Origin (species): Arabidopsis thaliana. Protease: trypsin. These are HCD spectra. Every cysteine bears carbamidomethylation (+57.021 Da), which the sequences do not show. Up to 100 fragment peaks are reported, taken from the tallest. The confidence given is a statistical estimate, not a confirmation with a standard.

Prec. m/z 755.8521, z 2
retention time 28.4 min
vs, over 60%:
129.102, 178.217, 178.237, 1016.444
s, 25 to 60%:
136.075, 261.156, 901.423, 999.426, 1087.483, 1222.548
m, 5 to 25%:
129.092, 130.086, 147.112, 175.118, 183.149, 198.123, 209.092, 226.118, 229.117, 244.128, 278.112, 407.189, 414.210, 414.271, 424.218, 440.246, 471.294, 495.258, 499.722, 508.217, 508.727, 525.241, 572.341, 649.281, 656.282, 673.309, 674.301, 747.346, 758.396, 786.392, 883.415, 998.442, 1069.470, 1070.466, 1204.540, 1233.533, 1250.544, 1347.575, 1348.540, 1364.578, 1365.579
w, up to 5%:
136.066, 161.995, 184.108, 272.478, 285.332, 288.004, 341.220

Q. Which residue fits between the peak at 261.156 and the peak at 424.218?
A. Delta = 163.062; match: tyrosine (Y) (residue mass 163.063).

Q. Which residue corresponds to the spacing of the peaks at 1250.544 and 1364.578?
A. The step is 114.034; asparagine (N) has residue mass 114.043 and matches it.

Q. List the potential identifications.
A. QREQMLDDAYNK
Probability: 99%

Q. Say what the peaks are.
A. b8 = 1016.444; y1-H2O = 129.102; imm(Y) = 136.075; y2 = 261.156; a10 = 1222.548; b7 = 901.423; b9 = 1087.483; b8-NH3 = 999.426; y2-NH3 = 244.128; y1 = 147.112; b10 = 1250.544; b9-NH3 = 1070.466; precursor-NH3^2 = 747.346; y1-NH3 = 130.086; b5 = 673.309; y4 = 495.258; b8-H2O^2 = 499.722; b8-H2O = 998.442; b6 = 786.392; y3 = 424.218; b10-NH3 = 1233.533; b8^2 = 508.727; b9-H2O = 1069.470; b5-NH3 = 656.282; b11-NH3 = 1347.575; b3 = 414.210; internal YN = 278.112; internal LD = 229.117; b11 = 1364.578; b7-H2O = 883.415; y3-NH3 = 407.189; b4-NH3 = 525.241; a6 = 758.396

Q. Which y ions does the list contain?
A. y1, y2, y3 and y4.